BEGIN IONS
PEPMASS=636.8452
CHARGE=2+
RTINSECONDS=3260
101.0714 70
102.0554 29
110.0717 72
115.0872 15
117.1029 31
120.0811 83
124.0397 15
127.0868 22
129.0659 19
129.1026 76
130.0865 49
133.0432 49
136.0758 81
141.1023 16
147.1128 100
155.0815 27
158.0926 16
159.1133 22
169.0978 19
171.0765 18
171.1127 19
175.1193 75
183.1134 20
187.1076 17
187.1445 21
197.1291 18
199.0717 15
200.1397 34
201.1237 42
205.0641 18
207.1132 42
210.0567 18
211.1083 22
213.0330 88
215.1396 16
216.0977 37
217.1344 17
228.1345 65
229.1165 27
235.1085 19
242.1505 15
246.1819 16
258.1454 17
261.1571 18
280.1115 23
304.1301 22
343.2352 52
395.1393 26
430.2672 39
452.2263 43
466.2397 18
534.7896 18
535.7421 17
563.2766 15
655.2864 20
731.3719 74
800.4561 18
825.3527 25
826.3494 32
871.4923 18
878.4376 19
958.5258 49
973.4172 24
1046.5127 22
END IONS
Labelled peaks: 147.1128 y1 +K; 246.1819 y2 +V; 343.2352 y3 +P; 430.2672 y4 +S; 800.4561 y7 +EQL; 871.4923 y8 +A; 958.5258 y9 +S; 187.1076 b2 +VS; 129.1026 y1-H2O; 130.0865 y1-NH3; 534.7896 y10-H2O(2+); 169.0978 b2-H2O; 159.1133 a2; 101.0714 Imm-Q; 102.0554 Imm-E
Possible sequences: {"VSQSAEQLSPVK": 0.99}
Modified residues: none
Elemental formula: C54H93N15O20
Monoisotopic mass: 1271.6721 Da
Cleavages seen: 8 of 11
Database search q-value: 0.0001
Protein match: ANK_REP_REGION domain-containing protein (CELE_T07C4.3, A0A8S4SL88)
Species: Caenorhabditis elegans
Residues whose order the peaks leave open: V1-S2, E6-L8

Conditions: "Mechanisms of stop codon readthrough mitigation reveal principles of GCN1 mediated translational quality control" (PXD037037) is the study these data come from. The study's record names Caenorhabditis elegans and Homo sapiens. The digesting enzyme was trypsin. Run on Q Exactive HF, fragmented with HCD.